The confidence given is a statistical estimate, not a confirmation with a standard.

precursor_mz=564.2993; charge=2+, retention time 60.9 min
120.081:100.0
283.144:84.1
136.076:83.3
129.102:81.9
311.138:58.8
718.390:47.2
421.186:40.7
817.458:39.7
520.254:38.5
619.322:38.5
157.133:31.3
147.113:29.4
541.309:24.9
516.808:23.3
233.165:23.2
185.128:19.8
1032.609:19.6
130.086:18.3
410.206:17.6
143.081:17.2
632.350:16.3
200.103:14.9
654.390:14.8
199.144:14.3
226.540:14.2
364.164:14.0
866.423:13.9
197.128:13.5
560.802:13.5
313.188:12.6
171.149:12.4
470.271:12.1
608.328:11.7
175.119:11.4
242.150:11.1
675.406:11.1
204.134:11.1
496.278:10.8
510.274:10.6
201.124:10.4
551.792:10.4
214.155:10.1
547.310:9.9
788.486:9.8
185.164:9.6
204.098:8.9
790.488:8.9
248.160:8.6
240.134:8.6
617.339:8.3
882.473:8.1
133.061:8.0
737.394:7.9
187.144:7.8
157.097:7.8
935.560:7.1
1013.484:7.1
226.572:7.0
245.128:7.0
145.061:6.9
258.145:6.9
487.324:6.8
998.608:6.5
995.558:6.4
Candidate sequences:
  FYVVVVGC(cam)GK [0.99]
Molecular formula: C53H82N12O13S
Theoretical neutral mass: 1126.5845 Da
Mass error: -0.4 ppm
Intensity explained: 57%
Bond coverage: 8 of 9
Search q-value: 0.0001
Source protein: K+ transport system, NAD-binding component (Ferpe_1954, H9UER0)
Stretches of unproven order: F1-Y2
Peak identities: 120.081 [imm. F]; 129.102 [y1-H2O]; 130.086 [y1-NH3]; 136.076 [imm. Y]; 147.113 [y1]; 157.097 [int VG]; 171.149 [int VV-CO]; 199.144 [int VV]; 204.134 [y2]; 283.144 [a2]; 311.138 [b2]; 364.164 [y3]; 410.206 [b3]; 421.186 [y4]; 520.254 [y5]; 619.322 [y6]; 718.390 [y7]; 817.458 [y8]
Probable co-eluting peptide: LAQLSGSPFLKVEATK (3+, m/z 563.66): 185.128 [b2]; 248.160 [y2]; 313.188 [b3]; 547.310 [y5]; 675.406 [y6]; 788.486 [y7]; 935.560 [y8]; 1032.609 [y9]

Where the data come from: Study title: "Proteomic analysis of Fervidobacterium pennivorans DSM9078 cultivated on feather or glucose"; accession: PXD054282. The sample was obtained from Fervidobacterium pennivorans DSM 9078. Sample details: strain: DSM 9078; genome: CP003260. Proteins were digested with trypsin. Recorded on Orbitrap Exploris 480.